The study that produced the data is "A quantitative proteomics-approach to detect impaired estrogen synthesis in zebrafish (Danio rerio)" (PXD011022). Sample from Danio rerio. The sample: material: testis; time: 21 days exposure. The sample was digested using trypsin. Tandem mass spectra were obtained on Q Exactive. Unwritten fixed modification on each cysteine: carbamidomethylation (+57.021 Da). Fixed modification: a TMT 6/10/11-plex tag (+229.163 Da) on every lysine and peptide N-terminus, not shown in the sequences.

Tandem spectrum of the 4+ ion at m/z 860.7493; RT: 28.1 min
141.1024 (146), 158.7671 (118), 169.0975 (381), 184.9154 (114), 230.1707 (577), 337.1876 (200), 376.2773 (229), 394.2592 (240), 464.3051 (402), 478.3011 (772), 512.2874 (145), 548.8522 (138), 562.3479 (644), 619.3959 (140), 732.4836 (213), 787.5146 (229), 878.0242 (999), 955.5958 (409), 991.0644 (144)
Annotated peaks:
ion	m/z
int PA-CO	141.10
int PA	169.10
cleaved tag	230.17
int PAPA	337.19
y1+	376.28
b3++	394.26
b5++	478.30
b7++	562.35
y4+	619.40
y5+	732.48
b3+	787.51
y13++	878.02
b5+	955.60
y15++	991.06
Match: KAEPAPAPAPAPEPPKADAVDLSGVK - good
Mods: only the fixed ones
Bond coverage: 8 of 25
Protein: Myosin, light chain 1, alkali; skeletal, fast (myl1, Q6P0G6)
Position in protein: 15-40
Organism: Danio rerio
Observed mass: 3438.968 Da